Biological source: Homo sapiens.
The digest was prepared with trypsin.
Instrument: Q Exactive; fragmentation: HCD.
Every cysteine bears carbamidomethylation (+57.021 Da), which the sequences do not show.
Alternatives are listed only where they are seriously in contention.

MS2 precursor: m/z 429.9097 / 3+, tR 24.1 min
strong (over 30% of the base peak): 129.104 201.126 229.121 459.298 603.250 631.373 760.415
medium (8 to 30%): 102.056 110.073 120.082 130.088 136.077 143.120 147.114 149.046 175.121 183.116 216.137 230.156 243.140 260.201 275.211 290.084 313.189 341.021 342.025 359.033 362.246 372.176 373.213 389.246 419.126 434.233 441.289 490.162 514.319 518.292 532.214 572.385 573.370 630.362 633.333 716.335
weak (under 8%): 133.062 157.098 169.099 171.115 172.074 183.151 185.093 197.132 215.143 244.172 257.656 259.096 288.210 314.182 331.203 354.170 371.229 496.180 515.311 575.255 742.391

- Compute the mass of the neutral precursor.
  The m/z less the proton mass (1.00728), all multiplied by 3, is 1286.707 Da.

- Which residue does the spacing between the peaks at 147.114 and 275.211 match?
  Observed difference: 128.097. Matching residue: lysine (K). Residue mass: 128.095.

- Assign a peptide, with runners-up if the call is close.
  CEEIAIIPSKK - almost certain, 99%

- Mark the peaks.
  147.114: y1, 275.211: y2, 362.246: y3, 459.298: y4, 230.156: y4²⁺, 572.385: y5, 290.084: b2, 419.126: b3, 532.214: b4, 603.250: b5, 716.335: b6, 129.104: y1-H2O, 130.088: y1-NH3, 441.289: y4-H2O, 575.255: a5, 313.189: internal PSK, 102.056: immonium E

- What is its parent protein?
  Small ribosomal subunit protein eS17 (RPS17, P08708), residues 35 to 45.

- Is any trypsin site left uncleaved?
  The enzyme failed to cut after K10, giving a count of 1.

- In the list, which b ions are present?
  b2, b3, b4, b5 and b6.

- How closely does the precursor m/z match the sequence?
  Theory gives m/z 429.9041; the error is then +13.1 ppm.